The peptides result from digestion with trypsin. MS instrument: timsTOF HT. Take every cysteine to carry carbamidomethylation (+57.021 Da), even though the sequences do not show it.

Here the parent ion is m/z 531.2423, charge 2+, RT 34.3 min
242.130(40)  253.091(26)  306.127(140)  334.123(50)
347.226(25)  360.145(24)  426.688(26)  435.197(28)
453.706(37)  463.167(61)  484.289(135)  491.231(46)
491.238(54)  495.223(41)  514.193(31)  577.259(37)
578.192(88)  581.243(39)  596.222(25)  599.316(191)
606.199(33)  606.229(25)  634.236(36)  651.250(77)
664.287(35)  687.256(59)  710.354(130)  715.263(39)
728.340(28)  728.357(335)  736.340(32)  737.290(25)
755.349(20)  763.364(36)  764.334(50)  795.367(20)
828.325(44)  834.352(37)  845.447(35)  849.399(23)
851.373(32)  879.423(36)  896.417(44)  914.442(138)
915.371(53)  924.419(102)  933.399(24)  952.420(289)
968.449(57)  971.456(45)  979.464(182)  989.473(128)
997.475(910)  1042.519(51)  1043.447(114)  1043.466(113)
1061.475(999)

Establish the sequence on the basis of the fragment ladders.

The 2+ precursor ion, m/z 531.2423, has neutral mass 1060.470 Da.

y ladder (C-terminus first), start = water + proton (19.018):
y ion 347.226: +328.208 = a gap, not read here
y ion 484.289: +137.063 = H
y ion 599.316: +115.027 = D
y ion 728.357: +129.041 = E
y ion 914.442: +186.085 = W
Remainder from the last y ion to MH+: 147.04 = M(+15.99)

b ions in order from the N-terminus, measured from a proton (1.007):
b2 334.123: +333.116 = possibly M(+15.99) + W (order not shown)
b3 463.167: +129.044 = E
b4 578.192: +115.025 = D
b5 715.263: +137.071 = H
b7 915.371: +200.108 = possibly L/I + S, or T + V (order not shown)
Subtracting water and the last b ion from MH+: 128.10 = K

The steps fix M(+15.99)WEDH{200.108}K, where a mass stands for residues that they leave open.

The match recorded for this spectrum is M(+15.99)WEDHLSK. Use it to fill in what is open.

200.108: LS, 200.116 by calculation
Calculated mass 1060.465 Da; observed 1060.470 Da.

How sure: very high, 99%
What each peak is: 1061.475 is prec; 728.357 is y6; 599.316 is y5; 306.127 is a2; 914.442 is y7; 484.289 is y4; 710.354 is y6-H2O; 578.192 is b4; 651.250 is b5-CH4SO; 463.167 is b3; 687.256 is a5; 915.371 is b7; 334.123 is b2; 764.334 is b6-CH4SO; 896.417 is y7-H2O; 828.325 is b6; 495.223 is int EDHL; 715.263 is b5; 851.373 is b7-CH4SO; 514.193 is b4-CH4SO; 347.226 is y3